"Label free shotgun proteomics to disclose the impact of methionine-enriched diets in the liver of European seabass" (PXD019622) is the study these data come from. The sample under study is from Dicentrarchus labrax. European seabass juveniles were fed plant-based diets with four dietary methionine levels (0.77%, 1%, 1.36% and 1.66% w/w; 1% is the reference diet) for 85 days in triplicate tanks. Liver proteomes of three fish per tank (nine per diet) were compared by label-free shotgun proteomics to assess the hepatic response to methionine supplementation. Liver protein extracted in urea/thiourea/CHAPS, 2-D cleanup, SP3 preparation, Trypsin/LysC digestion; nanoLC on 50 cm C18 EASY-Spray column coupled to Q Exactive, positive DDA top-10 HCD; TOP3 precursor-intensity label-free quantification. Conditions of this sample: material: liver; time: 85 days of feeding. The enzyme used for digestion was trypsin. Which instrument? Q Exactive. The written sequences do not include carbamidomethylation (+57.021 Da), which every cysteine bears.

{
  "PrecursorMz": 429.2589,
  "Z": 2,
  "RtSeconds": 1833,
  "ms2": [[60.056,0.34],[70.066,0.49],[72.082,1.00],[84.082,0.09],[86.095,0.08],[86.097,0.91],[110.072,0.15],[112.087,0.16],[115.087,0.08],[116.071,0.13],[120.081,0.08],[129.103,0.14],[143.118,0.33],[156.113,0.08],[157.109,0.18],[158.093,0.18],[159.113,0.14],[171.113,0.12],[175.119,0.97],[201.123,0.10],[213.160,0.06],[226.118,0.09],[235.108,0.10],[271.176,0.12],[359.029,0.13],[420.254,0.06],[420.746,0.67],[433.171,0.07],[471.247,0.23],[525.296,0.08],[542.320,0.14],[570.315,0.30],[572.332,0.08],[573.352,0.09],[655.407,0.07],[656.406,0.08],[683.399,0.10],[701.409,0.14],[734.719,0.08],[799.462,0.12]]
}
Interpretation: RGAWVIR
Confidence: 0.99
Mods: none | Elemental formula: C39H64N14O8 | Monoisotopic mass: 856.5032 Da | Precursor mass error: +0.1 ppm | Matched intensity: 63% | Bonds covered: 5 of 6 | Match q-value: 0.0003 | Source protein: Flavin-containing monooxygenase (LOC127350568, A0A8C4DID8) | Organism: Dicentrarchus labrax | Precursor neutral mass: 856.503 Da | Order not shown by the fragments: G2-A3
Identified fragments:
* 175.119 = y1
* 573.352 = y4
* 701.409 = y6
* 471.247 = b4
* 570.315 = b5
* 683.399 = b6
* 157.109 = y1-H2O
* 158.093 = y1-NH3
* 271.176 = y2-NH3
* 542.320 = a5
* 655.407 = a6
* 420.254 = parent-H2O++
* 420.746 = parent-NH3++
* 213.160 = internal VI
* 72.082 = immonium V
* 86.097 = immonium L/I
* 112.087 = immonium R-NH3